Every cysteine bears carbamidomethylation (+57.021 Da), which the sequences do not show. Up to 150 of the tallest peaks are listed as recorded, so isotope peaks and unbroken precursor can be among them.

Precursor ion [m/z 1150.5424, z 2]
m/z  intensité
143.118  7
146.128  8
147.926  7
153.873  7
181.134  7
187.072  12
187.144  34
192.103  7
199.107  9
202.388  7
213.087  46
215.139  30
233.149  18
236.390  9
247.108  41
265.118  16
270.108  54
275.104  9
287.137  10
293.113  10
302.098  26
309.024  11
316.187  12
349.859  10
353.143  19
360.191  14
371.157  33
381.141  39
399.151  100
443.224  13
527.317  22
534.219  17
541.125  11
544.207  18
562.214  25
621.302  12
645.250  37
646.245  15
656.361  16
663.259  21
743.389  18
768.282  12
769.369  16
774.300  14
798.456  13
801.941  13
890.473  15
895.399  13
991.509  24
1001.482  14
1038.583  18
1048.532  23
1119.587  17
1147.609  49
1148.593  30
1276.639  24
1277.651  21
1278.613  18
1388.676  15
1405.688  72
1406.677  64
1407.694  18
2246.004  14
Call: KLGLDESFTGVEEPDGEYTLT
Chance of being right: 99%
Modified residues: none; Chemical formula: C101H154N22O39; Calculated monoisotopic mass: 2299.0744 Da; Precursor error: -1.8 ppm; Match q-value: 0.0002; Measured neutral mass: 2299.070 Da; Termini: one end was not made by the enzyme
Peak assignments:
399.151 → internal EPDG
1405.688 → b13
270.108 → internal PDG
1147.609 → b11
215.139 → y2-H2O
302.098 → internal DGE
562.214 → internal PDGEY
1276.639 → b12
991.509 → b9
1048.532 → b10
527.317 → b5
663.259 → internal PDGEYT
1277.651 → b12 13C
743.389 → b7
233.149 → y2
656.361 → b6
1388.676 → b13-NH3
890.473 → b8
895.399 → y8
316.187 → y3-H2O

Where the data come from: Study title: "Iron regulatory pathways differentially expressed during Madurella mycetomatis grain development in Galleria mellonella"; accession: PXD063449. Sample species: Madurella mycetomatis. Sample details: strain: MM55; material: mycelia; treatment: iron limitation; time: 7 days; medium: iron-deplete yeast nitrogen base with glucose and glutamine, pH 6.5; extract: SDS lysate, FASP tryptic digest. Digestion protease: trypsin. For these measurements the instrument was Q Exactive and fragmentation was done by HCD.